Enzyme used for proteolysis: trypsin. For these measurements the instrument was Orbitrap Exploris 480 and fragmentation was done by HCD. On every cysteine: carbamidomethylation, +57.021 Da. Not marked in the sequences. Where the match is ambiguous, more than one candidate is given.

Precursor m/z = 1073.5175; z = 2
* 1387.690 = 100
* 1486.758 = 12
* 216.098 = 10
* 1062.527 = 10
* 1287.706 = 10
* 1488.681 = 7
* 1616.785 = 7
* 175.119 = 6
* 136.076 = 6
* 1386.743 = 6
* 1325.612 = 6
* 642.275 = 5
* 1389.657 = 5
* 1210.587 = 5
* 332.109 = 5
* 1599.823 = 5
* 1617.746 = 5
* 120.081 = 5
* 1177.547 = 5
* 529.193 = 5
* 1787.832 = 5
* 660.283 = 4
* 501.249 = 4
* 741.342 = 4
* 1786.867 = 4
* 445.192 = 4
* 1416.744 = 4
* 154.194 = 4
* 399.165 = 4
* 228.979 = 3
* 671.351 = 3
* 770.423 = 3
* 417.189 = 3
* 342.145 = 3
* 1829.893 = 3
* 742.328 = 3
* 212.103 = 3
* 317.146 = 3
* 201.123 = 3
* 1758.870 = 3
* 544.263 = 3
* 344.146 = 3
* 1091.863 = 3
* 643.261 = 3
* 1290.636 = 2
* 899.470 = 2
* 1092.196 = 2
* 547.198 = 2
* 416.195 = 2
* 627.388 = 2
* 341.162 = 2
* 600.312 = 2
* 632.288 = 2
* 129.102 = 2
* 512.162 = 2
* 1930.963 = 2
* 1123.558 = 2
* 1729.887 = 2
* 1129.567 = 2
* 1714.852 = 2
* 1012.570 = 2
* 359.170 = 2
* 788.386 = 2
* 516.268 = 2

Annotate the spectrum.
175.12 [y1 +R]; 501.25 [y3 +YY]; 600.31 [y4 +V]; 671.35 [y5 +A]; 770.42 [y6 +V]; 899.47 [y7 +E]; 1062.53 [y8 +Y]; 1177.55 [y9 +D]; 1290.64 [y10 +L]; 1387.69 [y11 +P]; 1486.76 [y12 +V]; 1714.85 [y14 +DL]; 1829.89 [y15 +D]; 1930.96 [y16 +T]; 216.10 [b2 +SQ]; 317.15 [b3 +T]; 547.20 [b5 +DD]; 660.28 [b6 +L]; 529.19 [b5-H2O]; 642.28 [b6-H2O]; 643.26 [b6-NH3]; 741.34 [b7-H2O]; 742.33 [b7-NH3]; 632.29 [a6]; 332.11 [TDD internal]; 344.15 [DDL internal]; 445.19 [TDDL internal]; 136.08 [imm Y]

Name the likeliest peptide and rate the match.
SQTDDLVPLDYEVAVYYR, high, 99%

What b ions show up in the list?
b2, b3, b5 and b6.

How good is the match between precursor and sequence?
Error -2.9 ppm vs. calculated m/z 1073.5206.